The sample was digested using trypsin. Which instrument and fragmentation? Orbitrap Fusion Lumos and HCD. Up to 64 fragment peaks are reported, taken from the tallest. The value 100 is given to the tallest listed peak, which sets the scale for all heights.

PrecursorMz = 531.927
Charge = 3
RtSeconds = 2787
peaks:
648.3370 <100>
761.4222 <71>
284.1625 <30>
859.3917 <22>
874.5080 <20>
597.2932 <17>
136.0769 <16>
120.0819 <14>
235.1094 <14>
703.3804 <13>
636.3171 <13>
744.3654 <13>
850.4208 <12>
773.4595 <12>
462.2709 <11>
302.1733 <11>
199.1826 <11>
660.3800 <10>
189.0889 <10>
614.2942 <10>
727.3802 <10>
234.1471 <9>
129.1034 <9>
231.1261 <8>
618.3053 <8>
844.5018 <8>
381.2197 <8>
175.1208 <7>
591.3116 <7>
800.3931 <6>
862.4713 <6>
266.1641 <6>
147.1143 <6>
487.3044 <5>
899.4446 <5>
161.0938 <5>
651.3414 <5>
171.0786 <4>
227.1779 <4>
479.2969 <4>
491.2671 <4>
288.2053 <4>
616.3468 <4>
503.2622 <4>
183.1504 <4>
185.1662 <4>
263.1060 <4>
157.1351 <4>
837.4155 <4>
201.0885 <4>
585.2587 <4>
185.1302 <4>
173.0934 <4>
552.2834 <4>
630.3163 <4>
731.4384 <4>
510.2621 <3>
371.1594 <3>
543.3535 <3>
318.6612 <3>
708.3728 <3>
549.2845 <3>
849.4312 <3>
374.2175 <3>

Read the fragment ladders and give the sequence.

The precursor's neutral mass is 1592.759 Da, given m/z 531.927 and charge 3+.

Starting from water plus a proton (19.018), the y series reads from the C-terminus:
y1 147.1143: +128.0965 = K
y2 234.1471: +87.0328 = S
y3 381.2197: +147.0726 = F
y4 510.2621: +129.0424 = E
y5 597.2932: +87.0311 = S
y6 744.3654: +147.0722 = F
y7 859.3917: +115.0263 = a gap consistent with D
Spacing between the final y ion and MH+: 734.37 = a gap, not read here

b series, N-terminal end first, starting from the mass of a proton (1.007):
b2 266.1641: +265.1568 = a gap consistent with H + K
b(n) 549.2845: +283.1204 = a gap consistent with P + W
b(n) 636.3171: +87.0326 = S
b(n) 850.4208: +214.1037 = a gap consistent with D + V

Given the precursor mass, the b ion at 636.3171 and the y ion at 859.3917 break bonds that are 99.06 apart: V

That gives <265.1568><283.1204>SV<115.0263>FSEFSK; these steps do not settle the rest.

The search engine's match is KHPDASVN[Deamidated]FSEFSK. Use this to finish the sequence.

265.1568 = KH (calculated 265.154)
283.1204 = PDA (calculated 283.117)
115.0263 = N[Deamidated] (calculated 115.027)
Whole peptide: calculated 1592.747 Da, measured 1592.759.

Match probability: 99%
Annotation: Imm-F (120.0819) | y1-18 (129.1034) | y1 (147.1143) | y2 (234.1471) | b2 (266.1641) | b6^2 (318.6612) | PDAS internal (371.1594) | y3 (381.2197) | y4 (510.2621) | b5 (549.2845) | PDASVN[Deamidated] internal (585.2587) | y5 (597.2932) | b6-18 (618.3053) | b6 (636.3171) | y6 (744.3654) | b8 (850.4208) | y7 (859.3917)